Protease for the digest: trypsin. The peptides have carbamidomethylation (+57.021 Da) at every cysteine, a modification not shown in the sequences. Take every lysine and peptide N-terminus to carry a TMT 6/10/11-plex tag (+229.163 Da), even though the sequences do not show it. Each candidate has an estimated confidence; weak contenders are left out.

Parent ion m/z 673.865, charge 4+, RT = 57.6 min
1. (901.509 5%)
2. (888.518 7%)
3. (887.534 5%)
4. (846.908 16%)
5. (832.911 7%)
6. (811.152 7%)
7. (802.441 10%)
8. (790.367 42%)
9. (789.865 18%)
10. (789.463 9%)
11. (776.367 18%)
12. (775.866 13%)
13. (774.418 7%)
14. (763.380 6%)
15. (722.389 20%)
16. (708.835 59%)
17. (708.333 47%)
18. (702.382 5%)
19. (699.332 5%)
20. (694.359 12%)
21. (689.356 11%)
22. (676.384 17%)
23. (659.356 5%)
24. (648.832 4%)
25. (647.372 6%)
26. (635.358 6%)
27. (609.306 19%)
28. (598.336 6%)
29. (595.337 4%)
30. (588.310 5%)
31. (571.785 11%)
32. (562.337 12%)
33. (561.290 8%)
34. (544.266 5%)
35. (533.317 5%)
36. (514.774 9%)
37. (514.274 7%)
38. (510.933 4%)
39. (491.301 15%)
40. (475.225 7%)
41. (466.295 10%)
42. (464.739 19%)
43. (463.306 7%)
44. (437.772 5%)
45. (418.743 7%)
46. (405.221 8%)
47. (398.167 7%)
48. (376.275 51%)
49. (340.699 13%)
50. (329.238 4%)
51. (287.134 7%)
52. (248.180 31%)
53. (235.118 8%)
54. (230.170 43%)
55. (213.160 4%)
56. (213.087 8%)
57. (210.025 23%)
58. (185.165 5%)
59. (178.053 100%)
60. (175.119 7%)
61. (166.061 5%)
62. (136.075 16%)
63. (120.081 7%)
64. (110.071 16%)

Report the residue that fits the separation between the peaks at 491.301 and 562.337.
The peaks are 71.036 apart, matching alanine (A) with residue mass 71.037.

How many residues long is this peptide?
The peptide has 20 residues.

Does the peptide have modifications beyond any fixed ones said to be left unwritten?
Negative.

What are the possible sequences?
AEYTPHVDTGDYIIVLNADK
How sure: 0.90

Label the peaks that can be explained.
y1 376.28, y2 491.30, y3 562.34, y4 676.38, y5 789.46, b4 694.36, b6^2 464.74, b7^2 514.27, b8^2 571.79, b11^2 708.33, b12^2 789.87, y4-17 659.36, b11-18^2 699.33, imm. H 110.07, imm. Y 136.08, tag ion 230.17, b7^2+i 514.77, b11^2+i 708.84

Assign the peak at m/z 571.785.
The ion observed at m/z 571.785 is b8^2. It represents the first 8 residues (AEYTPHVD), charge 2+.

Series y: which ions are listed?
y1, y2, y3, y4 and y5.

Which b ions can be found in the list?
b4, b6, b7, b8, b11 and b12.